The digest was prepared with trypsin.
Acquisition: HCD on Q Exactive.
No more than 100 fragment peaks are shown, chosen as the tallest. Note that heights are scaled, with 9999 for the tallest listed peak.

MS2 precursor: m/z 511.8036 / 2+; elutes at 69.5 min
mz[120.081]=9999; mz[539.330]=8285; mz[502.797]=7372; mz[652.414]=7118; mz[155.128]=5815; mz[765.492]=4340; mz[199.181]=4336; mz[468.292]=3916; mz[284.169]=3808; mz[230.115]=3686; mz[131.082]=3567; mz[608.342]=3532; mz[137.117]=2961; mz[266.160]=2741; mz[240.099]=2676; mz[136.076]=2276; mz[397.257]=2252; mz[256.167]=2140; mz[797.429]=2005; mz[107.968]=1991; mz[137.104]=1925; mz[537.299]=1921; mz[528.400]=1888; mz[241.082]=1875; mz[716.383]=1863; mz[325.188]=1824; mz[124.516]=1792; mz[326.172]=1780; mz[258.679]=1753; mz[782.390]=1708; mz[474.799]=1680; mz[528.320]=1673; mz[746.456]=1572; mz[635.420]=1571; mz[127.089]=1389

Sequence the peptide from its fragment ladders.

Precursor record: m/z 511.8036 | charge 2+ | neutral mass 1021.593 Da.

y ladder, starting at 19.018 for water plus a proton, read from the C-terminus:
y1 155.128: +136.110 = K(+8.01)
y2 284.169: +129.041 = E
y3 397.257: +113.088 = L/I
y4 468.292: +71.035 = A
y5 539.330: +71.038 = A
y6 652.414: +113.084 = L/I
y7 765.492: +113.078 = L/I
Whole peptide (MH+) minus the last y ion: 257.11 = a gap consistent with A + W, or E + Q

Sequence with mass gaps: [gap 257.11]LLAALEK[Label:13C(6)15N(2)]. L = Leu or Ile.

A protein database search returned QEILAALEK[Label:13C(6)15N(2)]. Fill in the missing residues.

QE weighs 257.101, for the gap of 257.11.
The peptide's calculated mass is 1021.590 Da.

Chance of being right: 99%
Ion assignments:
* 155.13 = y1 +K[Label:13C(6)15N(2)]
* 284.17 = y2 +E
* 397.26 = y3 +L
* 468.29 = y4 +A
* 539.33 = y5 +A
* 652.41 = y6 +L
* 765.49 = y7 +I
* 137.12 = y1-18
* 266.16 = y2-18
* 240.10 = b2-18
* 241.08 = b2-17
* 537.30 = b5-18
* 608.34 = b6-18
* 230.12 = a2
* 502.80 = precursor-18^2
* 256.17 = int(LAA)